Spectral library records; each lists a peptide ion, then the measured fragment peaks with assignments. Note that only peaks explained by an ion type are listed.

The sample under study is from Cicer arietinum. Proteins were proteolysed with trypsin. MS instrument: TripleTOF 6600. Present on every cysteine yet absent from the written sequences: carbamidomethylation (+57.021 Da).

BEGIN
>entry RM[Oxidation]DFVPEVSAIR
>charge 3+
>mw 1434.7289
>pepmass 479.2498
mass, Intensity, Annotation
180.122, 20, y3^2
419.172, 30, b3
446.278, 30, y4
545.331, 49, y5
566.233, 89, b4
601.302, 30, b5-64
637.305, 20, a5
665.298, 100, b5
674.381, 49, y6
771.431, 45, y7
891.389, 10, b7
END
Reliability: 0.99

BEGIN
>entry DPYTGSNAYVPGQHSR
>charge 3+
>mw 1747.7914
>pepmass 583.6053
mass, Intensity, Annotation
136.075, 48, immonium Y
175.118, 7, y1
200.108, 5, y3^2
213.083, 7, b2
341.170, 10, y6^2
376.150, 5, b3
507.227, 5, PGQHS internal
664.308, 5, y6-17
681.340, 100, y6
687.338, 5, y13^2
735.286, 10, b7
806.325, 22, b8
952.379, 5, b9-17
969.402, 10, b9
END
Reliability: 0.99